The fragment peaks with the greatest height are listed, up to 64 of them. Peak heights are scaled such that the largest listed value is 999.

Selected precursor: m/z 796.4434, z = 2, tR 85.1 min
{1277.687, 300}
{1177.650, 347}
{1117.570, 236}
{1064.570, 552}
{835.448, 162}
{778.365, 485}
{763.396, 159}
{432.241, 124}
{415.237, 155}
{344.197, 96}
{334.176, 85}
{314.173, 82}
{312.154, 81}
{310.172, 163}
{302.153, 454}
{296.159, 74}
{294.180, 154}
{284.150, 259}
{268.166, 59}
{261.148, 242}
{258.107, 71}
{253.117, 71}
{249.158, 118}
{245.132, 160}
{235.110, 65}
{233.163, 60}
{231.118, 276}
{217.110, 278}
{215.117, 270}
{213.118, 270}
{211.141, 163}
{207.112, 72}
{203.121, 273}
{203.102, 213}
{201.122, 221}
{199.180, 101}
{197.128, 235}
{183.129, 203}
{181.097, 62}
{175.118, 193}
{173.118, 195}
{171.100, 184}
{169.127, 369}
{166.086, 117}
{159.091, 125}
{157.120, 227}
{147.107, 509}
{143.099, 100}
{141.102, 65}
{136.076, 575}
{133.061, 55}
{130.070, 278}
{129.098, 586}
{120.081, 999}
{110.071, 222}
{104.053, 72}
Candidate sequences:
#1 VMALLSTIMTVADVK (0.90)
Modifications: none
Molecular formula: C70H126N16O21S2
Monoisotopic mass: 1590.8725 Da
Mass error: -0.2 ppm
Intensity explained: 20%
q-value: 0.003
Neutral mass: 1590.872 Da
Identified fragments:
y(10): 1064.57
b(3): 302.15
y(11): 1177.65
b(2): 231.12
a(2): 203.12
y(7): 763.40
b(4): 415.24
y(4): 432.24
imm M: 104.05

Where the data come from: Protein cleavage by trypsin.